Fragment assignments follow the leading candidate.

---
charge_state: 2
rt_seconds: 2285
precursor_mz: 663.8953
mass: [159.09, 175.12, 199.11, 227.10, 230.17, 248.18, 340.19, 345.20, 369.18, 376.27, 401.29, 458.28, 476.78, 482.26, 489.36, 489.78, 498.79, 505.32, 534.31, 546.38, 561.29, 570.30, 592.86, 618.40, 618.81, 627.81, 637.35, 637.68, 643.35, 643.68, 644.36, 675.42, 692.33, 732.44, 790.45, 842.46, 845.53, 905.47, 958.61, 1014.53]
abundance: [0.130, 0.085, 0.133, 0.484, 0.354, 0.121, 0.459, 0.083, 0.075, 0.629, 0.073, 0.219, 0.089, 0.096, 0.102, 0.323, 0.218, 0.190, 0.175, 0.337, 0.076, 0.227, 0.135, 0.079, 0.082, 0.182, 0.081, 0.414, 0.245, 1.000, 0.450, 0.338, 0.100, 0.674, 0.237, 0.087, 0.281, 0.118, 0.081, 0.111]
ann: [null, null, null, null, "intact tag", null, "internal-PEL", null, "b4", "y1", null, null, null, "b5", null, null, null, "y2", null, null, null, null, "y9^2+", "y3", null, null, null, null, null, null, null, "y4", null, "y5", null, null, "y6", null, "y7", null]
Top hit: AAPELLGGLEK[+229.1629]
P(correct): 0.99
Modifications: a TMT 6/10/11-plex tag on K11; Elemental formula: C57[13C]4H104N13[15N]O18; Error: +0.2 ppm; Cleavages seen: 8 of 10; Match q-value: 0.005; Source protein: Polyribonucleotide nucleotidyltransferase (pnp, A0ABX6NLN8); Location: 299-309; Protein's organism: Oceanidesulfovibrio marinus; Observed mass: 1325.776 Da

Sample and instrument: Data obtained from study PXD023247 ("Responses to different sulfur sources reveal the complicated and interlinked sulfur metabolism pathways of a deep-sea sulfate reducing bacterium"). In terms of species, the sample is from Oceanidesulfovibrio marinus. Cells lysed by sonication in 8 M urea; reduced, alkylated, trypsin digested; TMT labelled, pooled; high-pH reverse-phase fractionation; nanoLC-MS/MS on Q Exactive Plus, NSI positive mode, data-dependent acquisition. Experimental condition: run type: fraction series; strain: CS1; material: cells. Digestion protease: trypsin. MS instrument: Q Exactive Plus | fragmentation: HCD.